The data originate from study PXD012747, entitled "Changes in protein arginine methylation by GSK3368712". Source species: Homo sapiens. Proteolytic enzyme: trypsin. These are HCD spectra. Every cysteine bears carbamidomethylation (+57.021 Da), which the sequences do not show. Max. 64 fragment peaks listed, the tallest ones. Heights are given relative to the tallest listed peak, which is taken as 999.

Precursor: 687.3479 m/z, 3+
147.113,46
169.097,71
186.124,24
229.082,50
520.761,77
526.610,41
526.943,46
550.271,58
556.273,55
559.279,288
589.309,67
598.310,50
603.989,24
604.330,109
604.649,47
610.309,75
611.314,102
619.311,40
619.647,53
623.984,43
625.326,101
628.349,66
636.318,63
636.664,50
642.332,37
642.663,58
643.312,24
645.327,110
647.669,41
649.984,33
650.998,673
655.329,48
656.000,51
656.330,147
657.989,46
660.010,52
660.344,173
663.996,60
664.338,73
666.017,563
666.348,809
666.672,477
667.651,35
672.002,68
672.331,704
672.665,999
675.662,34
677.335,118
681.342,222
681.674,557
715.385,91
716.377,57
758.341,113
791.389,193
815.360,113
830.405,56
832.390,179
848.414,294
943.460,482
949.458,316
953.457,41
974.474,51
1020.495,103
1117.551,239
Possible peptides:
1) ADSSGR(+28.03)GAGK(+28.03)PATGPTNSSSAK (30%)
Precursor neutral mass: 2059.022 Da
Peak labels:
147.113,46 = y1
169.097,71 = ?
186.124,24 = ?
229.082,50 = ?
520.761,77 = ?
526.610,41 = ?
526.943,46 = ?
550.271,58 = y12-18^2
556.273,55 = ?
559.279,288 = y12^2
589.309,67 = ?
598.310,50 = b13-17^2
603.989,24 = ?
604.330,109 = ?
604.649,47 = ?
610.309,75 = ?
611.314,102 = ?
619.311,40 = ?
619.647,53 = ?
623.984,43 = ?
625.326,101 = y20^3
628.349,66 = ?
636.318,63 = ?
636.664,50 = ?
642.332,37 = ?
642.663,58 = ?
643.312,24 = ?
645.327,110 = ?
647.669,41 = ?
649.984,33 = ?
650.998,673 = ?
655.329,48 = ?
656.000,51 = ?
656.330,147 = ?
657.989,46 = ?
660.010,52 = ?
660.344,173 = ?
663.996,60 = ?
664.338,73 = ?
666.017,563 = ?
666.348,809 = ?
666.672,477 = ?
667.651,35 = ?
672.002,68 = ?
672.331,704 = ?
672.665,999 = ?
675.662,34 = ?
677.335,118 = ?
681.342,222 = p-18^3
681.674,557 = p-17^3
715.385,91 = ?
716.377,57 = ?
758.341,113 = ?
791.389,193 = y8
815.360,113 = ?
830.405,56 = y9-18
832.390,179 = ?
848.414,294 = y9
943.460,482 = ?
949.458,316 = y10
953.457,41 = ?
974.474,51 = ?
1020.495,103 = y11
1117.551,239 = y12